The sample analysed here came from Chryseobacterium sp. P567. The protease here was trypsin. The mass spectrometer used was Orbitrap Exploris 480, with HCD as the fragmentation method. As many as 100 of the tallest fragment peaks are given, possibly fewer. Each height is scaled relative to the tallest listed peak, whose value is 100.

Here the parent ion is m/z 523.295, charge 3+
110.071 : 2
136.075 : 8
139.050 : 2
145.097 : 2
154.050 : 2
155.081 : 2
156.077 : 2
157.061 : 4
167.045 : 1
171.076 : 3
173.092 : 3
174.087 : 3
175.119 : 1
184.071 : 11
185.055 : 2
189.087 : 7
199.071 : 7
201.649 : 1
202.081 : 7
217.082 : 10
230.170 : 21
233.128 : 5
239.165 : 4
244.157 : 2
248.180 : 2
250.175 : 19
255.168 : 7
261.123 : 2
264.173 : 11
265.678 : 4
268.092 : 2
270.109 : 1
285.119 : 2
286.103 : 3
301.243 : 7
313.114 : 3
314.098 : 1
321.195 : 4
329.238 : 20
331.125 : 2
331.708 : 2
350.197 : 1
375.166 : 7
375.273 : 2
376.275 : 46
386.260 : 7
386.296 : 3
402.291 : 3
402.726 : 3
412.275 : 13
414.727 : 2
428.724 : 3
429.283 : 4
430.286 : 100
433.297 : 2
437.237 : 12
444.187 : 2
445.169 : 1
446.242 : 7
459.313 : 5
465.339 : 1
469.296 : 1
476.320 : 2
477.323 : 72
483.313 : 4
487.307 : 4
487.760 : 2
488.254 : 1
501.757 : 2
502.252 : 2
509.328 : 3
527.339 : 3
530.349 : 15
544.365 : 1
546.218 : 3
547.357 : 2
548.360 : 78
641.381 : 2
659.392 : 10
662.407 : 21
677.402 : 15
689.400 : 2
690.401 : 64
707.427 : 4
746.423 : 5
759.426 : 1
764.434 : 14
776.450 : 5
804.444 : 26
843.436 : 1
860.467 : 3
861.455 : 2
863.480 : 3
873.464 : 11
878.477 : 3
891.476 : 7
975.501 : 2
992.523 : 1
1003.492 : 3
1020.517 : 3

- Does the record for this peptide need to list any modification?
  Yes: a TMT 6/10/11-plex tag on the N-terminus and a TMT 6/10/11-plex tag on K10.

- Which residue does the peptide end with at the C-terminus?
  Lysine [K].

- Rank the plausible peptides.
  (tmt)-VTPYNSEATK(tmt)
Match confidence: 0.99

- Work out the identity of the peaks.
  376.28: y1 +K(tmt)
477.32: y2 +T
239.17: y2++
548.36: y3 +A
677.40: y4 +E
764.43: y5 +S
878.48: y6 +N
329.24: b1 +(tmt)-V
430.29: b2 +T
527.34: b3 +P
690.40: b4 +Y
804.44: b5 +N
891.48: b6 +S
1020.52: b7 +E
459.31: y2-H2O
530.35: y3-H2O
265.68: y3-H2O++
659.39: y4-H2O
746.42: y5-H2O
860.47: y6-H2O
861.46: y6-NH3
412.28: b2-H2O
509.33: b3-H2O
873.46: b6-H2O
1003.49: b7-NH3
301.24: a1
402.29: a2
662.41: a4
776.45: a5
863.48: a6
992.52: a7
145.10: int(AT-CO)
155.08: int(AT-H2O)
173.09: int(AT)
174.09: int(NS-CO)
184.07: int(NS-H2O)
189.09: int(SE-CO)
199.07: int(SE-H2O)
202.08: int(NS)
217.08: int(SE)
233.13: int(PY-CO)
261.12: int(PY)
313.11: int(NSE-H2O)
331.13: int(NSE)
375.17: int(PYN)
136.08: Y immonium
230.17: tag ion

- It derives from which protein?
  Demethylmenaquinone methyltransferase (menG, A0A0N0IXK3, Chryseobacterium indologenes), residues 8 to 17 (shared; other genes: 1).